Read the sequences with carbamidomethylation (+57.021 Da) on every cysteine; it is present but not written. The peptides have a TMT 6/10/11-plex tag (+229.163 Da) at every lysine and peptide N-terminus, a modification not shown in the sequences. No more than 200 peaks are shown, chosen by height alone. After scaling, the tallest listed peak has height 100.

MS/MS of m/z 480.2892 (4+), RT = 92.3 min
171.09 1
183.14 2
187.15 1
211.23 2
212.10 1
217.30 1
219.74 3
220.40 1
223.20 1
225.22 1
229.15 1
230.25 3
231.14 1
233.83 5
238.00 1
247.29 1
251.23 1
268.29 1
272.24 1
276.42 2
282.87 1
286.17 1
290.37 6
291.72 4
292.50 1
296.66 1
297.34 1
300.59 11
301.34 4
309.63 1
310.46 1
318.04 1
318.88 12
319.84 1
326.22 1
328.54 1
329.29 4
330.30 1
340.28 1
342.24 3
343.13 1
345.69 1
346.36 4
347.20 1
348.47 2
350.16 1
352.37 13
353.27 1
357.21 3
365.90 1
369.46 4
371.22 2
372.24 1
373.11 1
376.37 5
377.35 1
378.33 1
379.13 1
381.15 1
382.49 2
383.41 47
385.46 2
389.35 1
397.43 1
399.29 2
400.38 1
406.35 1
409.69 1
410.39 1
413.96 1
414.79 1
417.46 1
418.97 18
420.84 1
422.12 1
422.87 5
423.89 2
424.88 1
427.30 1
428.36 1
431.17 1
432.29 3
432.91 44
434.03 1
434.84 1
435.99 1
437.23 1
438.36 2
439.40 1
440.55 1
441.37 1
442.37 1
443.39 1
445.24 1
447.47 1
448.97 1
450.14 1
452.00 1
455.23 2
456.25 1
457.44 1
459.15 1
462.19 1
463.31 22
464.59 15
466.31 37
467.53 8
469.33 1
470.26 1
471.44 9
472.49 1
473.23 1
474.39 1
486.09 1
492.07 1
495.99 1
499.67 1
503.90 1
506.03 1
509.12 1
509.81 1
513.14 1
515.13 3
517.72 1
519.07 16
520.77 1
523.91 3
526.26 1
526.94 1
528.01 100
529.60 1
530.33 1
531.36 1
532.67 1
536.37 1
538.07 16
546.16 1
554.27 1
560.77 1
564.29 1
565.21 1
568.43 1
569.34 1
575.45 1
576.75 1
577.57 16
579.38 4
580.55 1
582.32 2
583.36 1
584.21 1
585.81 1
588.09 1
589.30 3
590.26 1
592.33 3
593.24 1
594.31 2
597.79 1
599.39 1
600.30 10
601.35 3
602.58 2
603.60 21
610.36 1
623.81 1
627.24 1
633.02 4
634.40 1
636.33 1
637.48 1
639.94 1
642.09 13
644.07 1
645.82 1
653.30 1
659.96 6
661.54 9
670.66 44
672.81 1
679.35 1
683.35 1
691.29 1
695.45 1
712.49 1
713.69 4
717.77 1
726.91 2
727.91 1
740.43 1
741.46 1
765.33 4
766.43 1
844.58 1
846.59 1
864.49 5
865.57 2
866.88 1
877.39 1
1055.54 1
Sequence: VHLGEVPIMLHSK 0.99
Modifications: only the fixed ones
Calculated mass: 1917.1276 Da
Precursor mass error: +0.1 ppm
Matched intensity: 71%
Bond coverage: 11 of 12
Source protein: DNA-directed RNA polymerase subunit beta (PAPYR_7509, A0ABQ8UHD9)
Location: 149-161
Species: Paratrimastix pyriformis
Neutral mass: 1917.128 Da
Stretches of unproven order: P7-I8
Marked peaks: {"528.01": "y7^2", "383.41": "b5^2", "670.66": "y10^2", "432.91": "b6^2", "466.31": "b2", "463.31": "y2", "603.60": "b9^2", "538.07": "b8^2", "519.07": "y7-H2O^2", "577.57": "y8^2", "352.37": "y7^3", "642.09": "y9^2", "318.88": "b4^2", "300.59": "y3^2", "600.30": "y3", "661.54": "y10-H2O^2", "290.37": "b3^2", "659.96": "b10^2", "376.37": "y1", "864.49": "b6", "233.83": "b2^2", "301.34": "a1", "329.29": "b1", "579.38": "b3", "765.33": "b5", "601.35": "y3 iso1", "357.21": "y4^2", "726.91": "y11^2", "582.32": "y3-H2O", "865.57": "b6 iso1", "377.35": "y1 iso1", "766.43": "b5 iso1", "580.55": "b3 iso1", "583.36": "y3-H2O iso1"}

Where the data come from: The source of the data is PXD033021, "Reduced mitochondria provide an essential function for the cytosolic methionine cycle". The origin of the sample is Paratrimastix pyriformis. Conditions of this sample: material: cells; tmt channels: differential centrifugation subcellular fractions (LOPIT). Enzyme used for proteolysis: trypsin. Instrument used: Orbitrap Fusion. Fragmentation used: CID. Fragment m/z values are accurate only to about 0.5.